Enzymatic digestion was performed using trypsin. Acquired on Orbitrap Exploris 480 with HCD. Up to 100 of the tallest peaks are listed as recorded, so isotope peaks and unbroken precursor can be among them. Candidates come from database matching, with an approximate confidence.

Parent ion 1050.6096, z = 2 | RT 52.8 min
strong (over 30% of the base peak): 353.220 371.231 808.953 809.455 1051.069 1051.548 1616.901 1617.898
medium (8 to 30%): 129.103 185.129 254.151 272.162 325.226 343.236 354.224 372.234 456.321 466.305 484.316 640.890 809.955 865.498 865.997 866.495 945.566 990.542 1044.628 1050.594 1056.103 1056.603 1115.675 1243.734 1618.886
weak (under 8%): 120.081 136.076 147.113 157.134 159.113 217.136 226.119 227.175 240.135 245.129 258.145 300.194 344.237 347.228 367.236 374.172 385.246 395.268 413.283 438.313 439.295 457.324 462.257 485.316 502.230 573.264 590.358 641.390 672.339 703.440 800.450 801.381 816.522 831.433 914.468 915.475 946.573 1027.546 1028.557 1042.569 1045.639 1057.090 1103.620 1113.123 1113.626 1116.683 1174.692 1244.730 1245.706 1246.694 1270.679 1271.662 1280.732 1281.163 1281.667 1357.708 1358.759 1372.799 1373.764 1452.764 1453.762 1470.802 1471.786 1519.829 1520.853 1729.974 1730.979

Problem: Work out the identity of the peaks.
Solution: y1 (147.113) | y3 (347.228) | y4 (462.257) | y5 (590.358) | y6 (703.440) | y7 (816.522) | y8 (945.566) | y9 (1044.628) | y10 (1115.675) | y11 (1243.734) | y13 (1519.829) | y14 (1616.901) | y14^2 (808.953) | y15 (1729.974) | y15^2 (865.498) | b2 (185.129) | b3 (272.162) | b4 (371.231) | b5 (484.316) | y1-H2O (129.103) | y14-NH3^2 (800.450) | b3-H2O (254.151) | b4-H2O (353.220) | b5-H2O (466.305) | a2 (157.134) | a4 (343.236) | a5 (456.321) | internal PF-CO (217.136) | internal LL (227.175) | internal ASV-H2O (240.135) | internal PF (245.129) | internal ASV (258.145) | internal SVI (300.194) | internal PFE (374.172) | internal PFEQ (502.230) | internal PFEQAV (672.339) | F immonium (120.081) | a4+i (344.237) | b4-H2O+i (354.224) | b4+i (372.234) | a5+i (457.324) | b5+i (485.316) | y14^2+i (809.455) | y14^2+2i (809.955) | y15^2+i (865.997) | y15^2+2i (866.495) | y8+i (946.573) | y9+i (1045.639) | y10+i (1116.683) | y11+i (1244.730) | y14+i (1617.898) | y15+i (1730.979)

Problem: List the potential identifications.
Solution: {"LASVIPFEQAVELLKDSIK": 0.99}

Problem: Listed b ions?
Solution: b2, b3, b4 and b5.

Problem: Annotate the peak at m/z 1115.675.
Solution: m/z 1115.675: y10, the last 10 residues (AVELLKDSIK), charge 1+.